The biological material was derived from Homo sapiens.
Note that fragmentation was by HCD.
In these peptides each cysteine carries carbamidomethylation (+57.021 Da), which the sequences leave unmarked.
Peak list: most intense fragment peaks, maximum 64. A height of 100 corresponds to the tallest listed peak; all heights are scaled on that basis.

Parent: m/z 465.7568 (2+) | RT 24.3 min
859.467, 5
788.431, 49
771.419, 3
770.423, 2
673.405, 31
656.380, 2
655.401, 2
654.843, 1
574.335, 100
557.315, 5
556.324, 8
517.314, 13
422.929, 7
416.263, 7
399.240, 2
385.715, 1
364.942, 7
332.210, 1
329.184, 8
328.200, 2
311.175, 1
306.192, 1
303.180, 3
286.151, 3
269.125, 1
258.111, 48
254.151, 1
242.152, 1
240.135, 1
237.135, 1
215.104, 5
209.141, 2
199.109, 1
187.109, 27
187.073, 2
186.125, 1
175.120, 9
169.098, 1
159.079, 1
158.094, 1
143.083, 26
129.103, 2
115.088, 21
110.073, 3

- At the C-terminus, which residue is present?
  Arginine (R)

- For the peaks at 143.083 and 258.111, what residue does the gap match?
  The observed gap, 115.028, agrees with the residue mass of aspartate (D), 115.027.

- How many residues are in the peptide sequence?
  Its length is 9 residues.

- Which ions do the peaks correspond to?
  175.120 y1 +R | 303.180 y2 +Q | 416.263 y3 +L | 517.314 y4 +T | 574.335 y5 +G | 673.405 y6 +V | 788.431 y7 +D | 859.467 y8 +A | 143.083 b2 +AA | 258.111 b3 +D | 158.094 y1-NH3 | 286.151 y2-NH3 | 399.240 y3-NH3 | 556.324 y5-H2O | 655.401 y6-H2O | 656.380 y6-NH3 | 328.200 y6-H2O++ | 770.423 y7-H2O | 385.715 y7-H2O++ | 115.088 a2 | 159.079 internal GT | 187.073 internal AD | 187.109 internal DV-CO | 215.104 internal DV | 242.152 internal LQ

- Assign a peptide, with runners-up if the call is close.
  1. AADVGTLQR 0.99

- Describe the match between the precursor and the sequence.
  Using the theoretical m/z of 465.7538, one obtains an error of +6.4 ppm.

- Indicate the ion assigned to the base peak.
  The peak at m/z 574.335 comes from y5, that is, the last 5 residues (GTLQR), charge 1+.